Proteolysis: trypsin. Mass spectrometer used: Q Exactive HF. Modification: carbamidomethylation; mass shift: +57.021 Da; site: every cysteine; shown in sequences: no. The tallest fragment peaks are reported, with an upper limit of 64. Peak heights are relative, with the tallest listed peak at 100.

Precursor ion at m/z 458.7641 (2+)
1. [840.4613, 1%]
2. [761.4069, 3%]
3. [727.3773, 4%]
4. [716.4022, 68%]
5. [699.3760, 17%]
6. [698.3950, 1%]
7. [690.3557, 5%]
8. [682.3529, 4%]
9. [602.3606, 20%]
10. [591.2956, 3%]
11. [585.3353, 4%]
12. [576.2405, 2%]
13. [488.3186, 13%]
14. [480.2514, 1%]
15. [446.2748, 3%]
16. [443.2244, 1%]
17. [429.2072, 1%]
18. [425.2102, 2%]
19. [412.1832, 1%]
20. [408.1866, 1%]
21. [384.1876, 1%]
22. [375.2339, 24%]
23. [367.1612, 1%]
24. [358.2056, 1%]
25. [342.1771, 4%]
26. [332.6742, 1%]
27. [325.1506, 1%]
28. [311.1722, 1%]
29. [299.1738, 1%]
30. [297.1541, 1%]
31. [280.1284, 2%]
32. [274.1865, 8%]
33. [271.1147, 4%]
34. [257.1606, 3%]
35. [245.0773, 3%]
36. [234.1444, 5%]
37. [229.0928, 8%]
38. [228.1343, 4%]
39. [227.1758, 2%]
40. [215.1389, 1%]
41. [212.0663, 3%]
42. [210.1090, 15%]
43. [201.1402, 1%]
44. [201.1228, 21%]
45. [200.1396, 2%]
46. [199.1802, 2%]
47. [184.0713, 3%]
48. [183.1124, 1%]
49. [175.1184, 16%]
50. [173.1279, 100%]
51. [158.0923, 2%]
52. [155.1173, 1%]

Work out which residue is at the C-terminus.
It is arginine (R).

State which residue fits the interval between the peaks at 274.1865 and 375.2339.
The difference is 101.0474, which corresponds to threonine (T), residue mass 101.0477.

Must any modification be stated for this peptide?
No, none to report.

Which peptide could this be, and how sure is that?
SLNNLTVR
Est. probability: 99%

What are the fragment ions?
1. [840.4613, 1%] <none>
2. [761.4069, 3%] <none>
3. [727.3773, 4%] <none>
4. [716.4022, 68%] <y6>
5. [699.3760, 17%] <y6-NH3>
6. [698.3950, 1%] <y6-H2O>
7. [690.3557, 5%] <none>
8. [682.3529, 4%] <none>
9. [602.3606, 20%] <y5>
10. [591.2956, 3%] <none>
11. [585.3353, 4%] <y5-NH3>
12. [576.2405, 2%] <none>
13. [488.3186, 13%] <y4>
14. [480.2514, 1%] <none>
15. [446.2748, 3%] <none>
16. [443.2244, 1%] <int(NNLT)>
17. [429.2072, 1%] <b4>
18. [425.2102, 2%] <none>
19. [412.1832, 1%] <b4-NH3>
20. [408.1866, 1%] <none>
21. [384.1876, 1%] <none>
22. [375.2339, 24%] <y3>
23. [367.1612, 1%] <none>
24. [358.2056, 1%] <y3-NH3>
25. [342.1771, 4%] <int(LNN)>
26. [332.6742, 1%] <none>
27. [325.1506, 1%] <none>
28. [311.1722, 1%] <none>
29. [299.1738, 1%] <none>
30. [297.1541, 1%] <b3-H2O>
31. [280.1284, 2%] <none>
32. [274.1865, 8%] <y2>
33. [271.1147, 4%] <none>
34. [257.1606, 3%] <y2-NH3>
35. [245.0773, 3%] <none>
36. [234.1444, 5%] <none>
37. [229.0928, 8%] <int(NN)>
38. [228.1343, 4%] <int(LN)>
39. [227.1758, 2%] <none>
40. [215.1389, 1%] <int(LT)>
41. [212.0663, 3%] <none>
42. [210.1090, 15%] <none>
43. [201.1402, 1%] <none>
44. [201.1228, 21%] <b2>
45. [200.1396, 2%] <int(LN-CO)>
46. [199.1802, 2%] <none>
47. [184.0713, 3%] <none>
48. [183.1124, 1%] <b2-H2O>
49. [175.1184, 16%] <y1>
50. [173.1279, 100%] <a2>
51. [158.0923, 2%] <y1-NH3>
52. [155.1173, 1%] <none>